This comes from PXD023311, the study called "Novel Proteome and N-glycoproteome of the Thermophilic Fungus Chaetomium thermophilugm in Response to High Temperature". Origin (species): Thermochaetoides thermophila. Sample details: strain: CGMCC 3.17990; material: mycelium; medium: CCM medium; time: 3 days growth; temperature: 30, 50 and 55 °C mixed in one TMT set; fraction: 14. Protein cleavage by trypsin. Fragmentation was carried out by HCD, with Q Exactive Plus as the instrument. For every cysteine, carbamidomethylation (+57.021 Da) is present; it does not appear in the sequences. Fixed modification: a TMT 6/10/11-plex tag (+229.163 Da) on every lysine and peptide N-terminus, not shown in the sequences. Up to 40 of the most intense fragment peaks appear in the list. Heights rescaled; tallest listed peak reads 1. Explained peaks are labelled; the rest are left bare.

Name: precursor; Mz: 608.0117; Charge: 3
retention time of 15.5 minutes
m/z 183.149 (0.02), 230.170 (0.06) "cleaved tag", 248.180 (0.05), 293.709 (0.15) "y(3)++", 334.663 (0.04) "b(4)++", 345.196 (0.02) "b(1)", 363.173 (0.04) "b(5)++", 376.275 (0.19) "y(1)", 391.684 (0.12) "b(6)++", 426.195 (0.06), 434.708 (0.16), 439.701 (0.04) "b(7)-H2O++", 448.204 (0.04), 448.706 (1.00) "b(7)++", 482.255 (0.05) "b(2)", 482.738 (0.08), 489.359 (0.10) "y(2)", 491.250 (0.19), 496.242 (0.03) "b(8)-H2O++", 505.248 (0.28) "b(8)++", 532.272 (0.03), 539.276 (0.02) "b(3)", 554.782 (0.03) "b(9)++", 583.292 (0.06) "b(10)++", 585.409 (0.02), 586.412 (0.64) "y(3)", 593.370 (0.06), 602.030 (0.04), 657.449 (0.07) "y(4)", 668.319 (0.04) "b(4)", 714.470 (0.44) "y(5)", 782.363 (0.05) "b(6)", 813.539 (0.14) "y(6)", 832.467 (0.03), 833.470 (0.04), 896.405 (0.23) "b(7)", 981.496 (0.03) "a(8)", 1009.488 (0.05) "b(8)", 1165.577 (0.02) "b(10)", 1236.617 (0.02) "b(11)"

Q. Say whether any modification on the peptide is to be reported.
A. No, there is none to report.

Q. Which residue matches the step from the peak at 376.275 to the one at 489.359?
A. gap=113.084; residue=leucine or isoleucine (L/I); residue mass=113.084

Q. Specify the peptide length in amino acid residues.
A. Number of residues: 14.

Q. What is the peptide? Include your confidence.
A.
1. DHGEGGNIVGAPLK [high, 99%]